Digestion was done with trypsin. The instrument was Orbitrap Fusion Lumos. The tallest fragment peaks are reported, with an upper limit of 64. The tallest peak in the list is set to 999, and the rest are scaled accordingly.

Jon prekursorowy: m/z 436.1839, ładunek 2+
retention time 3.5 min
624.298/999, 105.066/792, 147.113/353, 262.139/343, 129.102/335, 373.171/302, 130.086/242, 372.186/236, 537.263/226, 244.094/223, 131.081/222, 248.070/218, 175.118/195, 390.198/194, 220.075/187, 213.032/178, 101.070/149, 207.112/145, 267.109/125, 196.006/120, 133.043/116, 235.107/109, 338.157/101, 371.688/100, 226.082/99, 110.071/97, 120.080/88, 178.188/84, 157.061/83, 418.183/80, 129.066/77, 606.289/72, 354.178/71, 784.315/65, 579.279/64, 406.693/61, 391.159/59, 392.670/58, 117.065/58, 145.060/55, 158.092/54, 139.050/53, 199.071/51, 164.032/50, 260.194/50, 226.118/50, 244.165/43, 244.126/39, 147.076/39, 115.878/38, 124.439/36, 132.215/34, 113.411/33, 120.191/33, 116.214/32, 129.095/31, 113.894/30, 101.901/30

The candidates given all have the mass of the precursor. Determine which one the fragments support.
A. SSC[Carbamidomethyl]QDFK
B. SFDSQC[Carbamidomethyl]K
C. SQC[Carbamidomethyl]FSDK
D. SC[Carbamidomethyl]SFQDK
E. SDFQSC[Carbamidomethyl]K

D; SC[Carbamidomethyl]SFQDK.

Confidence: high
Annotation: 147.113 [y1+], 262.139 [y2+], 390.198 [y3+], 537.263 [y4+], 624.298 [y5+], 392.670 [y6++], 248.070 [b2+], 129.102 [y1-H2O+], 130.086 [y1-NH3+], 244.126 [y2-H2O+], 372.186 [y3-H2O+], 373.171 [y3-NH3+], 606.289 [y5-H2O+], 220.075 [a2+], 207.112 [int. SF-CO], 235.107 [int. SF], 244.094 [int. QD], 391.159 [int. FQD], 101.070 [imm. Q], 120.080 [imm. F], 133.043 [imm. C(cam)]